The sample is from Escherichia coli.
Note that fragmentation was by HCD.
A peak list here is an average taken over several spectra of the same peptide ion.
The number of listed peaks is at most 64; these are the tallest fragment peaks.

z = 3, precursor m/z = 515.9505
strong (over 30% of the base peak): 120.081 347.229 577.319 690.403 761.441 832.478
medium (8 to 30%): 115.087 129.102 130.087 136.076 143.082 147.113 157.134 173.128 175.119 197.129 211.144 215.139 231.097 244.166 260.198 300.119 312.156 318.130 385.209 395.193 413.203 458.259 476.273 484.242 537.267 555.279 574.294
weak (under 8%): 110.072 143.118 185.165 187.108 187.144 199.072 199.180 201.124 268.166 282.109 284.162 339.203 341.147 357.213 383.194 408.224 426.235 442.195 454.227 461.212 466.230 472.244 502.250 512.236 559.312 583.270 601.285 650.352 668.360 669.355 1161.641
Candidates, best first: {"AALEST(+27.99)LAAITESLK": "75%", "AALES(+27.99)TLAAITESLK": "15%", "(+27.99)-AALESTLAAITESLK": "10%"}
Source protein: DNA-binding protein HU-alpha (hupA, P0ACF0); Protein positions: 23-37; Protein's organism: Escherichia coli
Interpreted peaks for the first candidate: a2 at 115.087, y1-H2O at 129.102, y1-NH3 at 130.087, b2 at 143.082, y1 at 147.113, int. SL-CO at 173.128, int. IT-CO at 187.144, int. IT-H2O at 197.129, int. SL at 201.124, int. IT at 215.139, int. TE at 231.097, y2 at 260.198, int. TES-H2O at 300.119, int. TES at 318.130, y3 at 347.229, a4 at 357.213, b4 at 385.209, b5-H2O at 454.227, y4-H2O at 458.259, b5 at 472.244, y4 at 476.273, y5-H2O at 559.312, y5 at 577.319, b6-H2O at 583.270, b6 at 601.285, y6 at 690.403, y7 at 761.441, y8 at 832.478, y11 at 1161.641